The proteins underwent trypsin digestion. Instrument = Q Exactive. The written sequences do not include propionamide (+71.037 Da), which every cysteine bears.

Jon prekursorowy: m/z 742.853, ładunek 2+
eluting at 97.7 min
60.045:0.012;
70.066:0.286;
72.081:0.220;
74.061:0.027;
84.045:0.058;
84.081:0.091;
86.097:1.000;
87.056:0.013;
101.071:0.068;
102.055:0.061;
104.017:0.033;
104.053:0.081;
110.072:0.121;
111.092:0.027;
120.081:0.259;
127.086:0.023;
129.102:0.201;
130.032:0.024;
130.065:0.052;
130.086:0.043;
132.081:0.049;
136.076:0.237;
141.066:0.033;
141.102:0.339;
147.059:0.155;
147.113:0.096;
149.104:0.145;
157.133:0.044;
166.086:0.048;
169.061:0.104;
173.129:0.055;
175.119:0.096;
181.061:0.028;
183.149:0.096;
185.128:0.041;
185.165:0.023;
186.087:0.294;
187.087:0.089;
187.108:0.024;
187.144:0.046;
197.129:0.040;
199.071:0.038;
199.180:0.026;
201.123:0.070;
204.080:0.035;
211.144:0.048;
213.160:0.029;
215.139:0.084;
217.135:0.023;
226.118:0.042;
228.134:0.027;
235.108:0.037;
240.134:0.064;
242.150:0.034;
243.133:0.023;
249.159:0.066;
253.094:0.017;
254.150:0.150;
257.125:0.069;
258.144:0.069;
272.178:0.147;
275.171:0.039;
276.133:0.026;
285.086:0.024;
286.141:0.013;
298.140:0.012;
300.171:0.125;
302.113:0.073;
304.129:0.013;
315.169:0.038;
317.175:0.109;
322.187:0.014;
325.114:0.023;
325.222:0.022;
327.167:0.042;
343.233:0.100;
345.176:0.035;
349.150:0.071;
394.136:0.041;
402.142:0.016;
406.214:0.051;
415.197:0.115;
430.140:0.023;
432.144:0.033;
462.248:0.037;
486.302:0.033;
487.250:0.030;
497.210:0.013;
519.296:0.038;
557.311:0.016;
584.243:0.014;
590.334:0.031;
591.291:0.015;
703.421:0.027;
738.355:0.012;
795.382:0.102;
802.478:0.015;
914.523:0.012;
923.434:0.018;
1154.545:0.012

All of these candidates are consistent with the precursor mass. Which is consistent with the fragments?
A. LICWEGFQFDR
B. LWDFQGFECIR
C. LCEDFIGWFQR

B, LWDFQGFECIR. b and y ions that find a matching peak: 1 for A, 8 for B and 1 for C.

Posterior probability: 99%
Labelled peaks: imm. L/I 86.097 | imm. F 120.081 | a2 272.178 | b2 300.171 | b3 415.197 | y6 795.382 | y1 175.119 | imm. Q 101.071 | imm. E 102.055 | imm. E-18 84.045 | y3 462.248 | y7 923.434 | y4 591.291 | y5 738.355